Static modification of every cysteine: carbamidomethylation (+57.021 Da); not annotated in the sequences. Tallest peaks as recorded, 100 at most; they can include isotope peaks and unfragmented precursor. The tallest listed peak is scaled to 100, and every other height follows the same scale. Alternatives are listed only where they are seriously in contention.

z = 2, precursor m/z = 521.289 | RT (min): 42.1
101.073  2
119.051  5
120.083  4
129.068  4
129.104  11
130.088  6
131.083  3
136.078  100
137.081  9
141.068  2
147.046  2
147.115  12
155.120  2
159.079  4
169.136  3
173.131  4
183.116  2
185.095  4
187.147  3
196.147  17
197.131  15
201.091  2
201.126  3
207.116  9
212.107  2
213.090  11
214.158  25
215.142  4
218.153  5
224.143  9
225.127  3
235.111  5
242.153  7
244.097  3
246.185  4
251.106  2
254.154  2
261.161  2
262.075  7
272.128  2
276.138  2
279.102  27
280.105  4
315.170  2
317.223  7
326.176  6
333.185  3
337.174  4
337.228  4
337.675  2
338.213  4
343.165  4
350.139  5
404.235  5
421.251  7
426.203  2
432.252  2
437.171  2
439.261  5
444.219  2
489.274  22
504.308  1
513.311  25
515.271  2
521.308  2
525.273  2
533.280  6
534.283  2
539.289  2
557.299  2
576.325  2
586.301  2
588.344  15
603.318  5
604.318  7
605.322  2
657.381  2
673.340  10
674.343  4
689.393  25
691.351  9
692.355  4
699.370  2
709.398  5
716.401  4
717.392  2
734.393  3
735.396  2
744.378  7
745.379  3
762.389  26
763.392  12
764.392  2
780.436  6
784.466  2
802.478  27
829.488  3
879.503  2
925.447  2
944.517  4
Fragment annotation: y1 = 147.115, y2 = 218.153, y3 = 333.185, y4 = 432.252, y5 = 489.274, y6 = 603.318, y7 = 716.401, y8 = 829.488, y9 = 944.517, b2 = 213.090, b3 = 326.176, b4 = 439.261, b7 = 709.398, y1-H2O = 129.104, y1-NH3 = 130.088, y2-NH3 = 201.126, y3-H2O = 315.170, y7-NH3 = 699.370, b4-H2O = 421.251, a2 = 185.095
Putative IDs: {"PDLLNGVDAK": "firm"}
Modified residues: none
Explained intensity: 18%
Cleavages seen: 9 of 9
Termini: one end was not made by the enzyme

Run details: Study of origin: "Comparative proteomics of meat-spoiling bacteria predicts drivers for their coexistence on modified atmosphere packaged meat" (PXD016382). Sample conditions: material: bacterial cells; medium: meat simulation medium; time: exponential growth phase. Enzymatic digestion was performed using trypsin. Fragment spectra were generated by HCD and measured on Q Exactive HF-X.